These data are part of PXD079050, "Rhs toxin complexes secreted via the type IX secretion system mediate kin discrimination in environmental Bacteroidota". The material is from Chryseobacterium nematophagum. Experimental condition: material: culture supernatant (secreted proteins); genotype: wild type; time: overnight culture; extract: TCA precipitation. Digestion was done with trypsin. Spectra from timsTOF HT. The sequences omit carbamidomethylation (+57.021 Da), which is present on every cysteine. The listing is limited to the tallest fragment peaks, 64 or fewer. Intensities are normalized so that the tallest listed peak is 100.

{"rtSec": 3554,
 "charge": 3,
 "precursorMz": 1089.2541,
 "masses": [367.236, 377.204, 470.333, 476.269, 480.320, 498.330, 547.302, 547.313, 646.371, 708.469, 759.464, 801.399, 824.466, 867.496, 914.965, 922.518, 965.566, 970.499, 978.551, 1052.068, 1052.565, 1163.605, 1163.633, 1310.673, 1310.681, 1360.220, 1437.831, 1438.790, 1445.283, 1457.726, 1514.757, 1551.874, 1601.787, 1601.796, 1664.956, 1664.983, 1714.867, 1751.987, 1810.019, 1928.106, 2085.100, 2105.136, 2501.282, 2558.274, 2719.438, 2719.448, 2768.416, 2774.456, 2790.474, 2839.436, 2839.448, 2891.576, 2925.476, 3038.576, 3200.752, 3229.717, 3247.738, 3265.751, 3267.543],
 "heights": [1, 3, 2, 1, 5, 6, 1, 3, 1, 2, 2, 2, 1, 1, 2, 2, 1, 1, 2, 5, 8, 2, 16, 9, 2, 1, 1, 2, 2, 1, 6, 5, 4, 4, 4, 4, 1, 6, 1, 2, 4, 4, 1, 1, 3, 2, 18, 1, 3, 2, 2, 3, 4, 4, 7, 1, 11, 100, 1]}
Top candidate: LILSAPLGSNKTEINLSGFM[Oxidation]PGSYIVAVETK
Posterior probability: 99%
Elemental formula: C147H241N35O46S
Calculated monoisotopic mass: 3264.7316 Da
Matched intensity: 80%
Backbone bonds with an ion: 17 of 30
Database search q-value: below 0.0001
Protein match: T9SS C-terminal target domain-containing protein (D1632_17685, A0A3M7L5X6)
Residues: 237-267
Measured neutral mass: 3264.740 Da
Assigned peaks:
377.204,y3+
470.333,a5+
476.269,y4+
480.320,b5-H2O+
498.330,b5+
547.313,y5+
646.371,y6+
708.469,b7+
759.464,y7+
801.399,y15++
824.466,b16-NH3++
867.496,b17-H2O++
914.965,y17++
922.518,y8+
978.551,b19++
1052.068,b20++
1052.565,b20++ 13C
1163.605,b23-H2O++
1163.633,y11+
1310.673,y12+
1310.681,b25++
1360.220,b26++
1437.831,b14+
1445.283,b28++
1457.726,y13+
1514.757,y14+
1551.874,b15+
1601.787,y15+
1664.956,b16+
1714.867,y16+
1751.987,b17+
2085.100,b20-H2O+
2501.282,y23+
2558.274,y24+
2719.438,b26+
2768.416,y26+
2790.474,b27+
2839.448,y27+
3265.751,parent+